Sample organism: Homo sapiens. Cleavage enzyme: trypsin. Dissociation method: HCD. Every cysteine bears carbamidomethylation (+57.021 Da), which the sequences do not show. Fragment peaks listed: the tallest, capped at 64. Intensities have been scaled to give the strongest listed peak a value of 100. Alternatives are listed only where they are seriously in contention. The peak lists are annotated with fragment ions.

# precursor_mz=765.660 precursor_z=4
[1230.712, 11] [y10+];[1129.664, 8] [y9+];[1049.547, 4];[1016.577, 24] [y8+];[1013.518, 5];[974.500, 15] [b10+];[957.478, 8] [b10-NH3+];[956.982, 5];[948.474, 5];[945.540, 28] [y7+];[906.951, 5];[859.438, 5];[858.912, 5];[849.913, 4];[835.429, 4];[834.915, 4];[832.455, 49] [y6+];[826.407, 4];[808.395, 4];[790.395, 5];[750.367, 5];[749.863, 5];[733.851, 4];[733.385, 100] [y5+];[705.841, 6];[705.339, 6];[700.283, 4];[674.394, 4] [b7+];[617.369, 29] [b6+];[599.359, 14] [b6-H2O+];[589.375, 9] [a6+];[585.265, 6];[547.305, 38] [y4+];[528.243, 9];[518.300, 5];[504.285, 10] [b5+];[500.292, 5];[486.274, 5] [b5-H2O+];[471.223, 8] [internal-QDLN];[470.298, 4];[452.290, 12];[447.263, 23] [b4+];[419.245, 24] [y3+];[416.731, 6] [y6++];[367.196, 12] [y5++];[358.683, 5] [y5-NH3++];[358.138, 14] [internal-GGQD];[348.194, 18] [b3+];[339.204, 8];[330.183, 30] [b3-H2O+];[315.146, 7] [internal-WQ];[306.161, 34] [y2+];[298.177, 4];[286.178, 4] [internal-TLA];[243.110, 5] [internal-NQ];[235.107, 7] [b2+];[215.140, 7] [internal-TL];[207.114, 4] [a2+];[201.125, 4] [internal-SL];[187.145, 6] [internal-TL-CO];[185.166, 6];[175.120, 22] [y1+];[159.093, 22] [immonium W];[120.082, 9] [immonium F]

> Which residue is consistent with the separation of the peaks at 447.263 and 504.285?
Subtraction gives 57.022, which matches the residue mass of glycine (G) (57.021).

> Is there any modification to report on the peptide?
None to report.

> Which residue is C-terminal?
Arginine [R].

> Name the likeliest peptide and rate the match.
FSLVGIGGQDLNDGNQTLTLALVWQLMR (prob. 0.99)

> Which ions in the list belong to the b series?
b2, b3, b4, b5, b6, b7 and b10.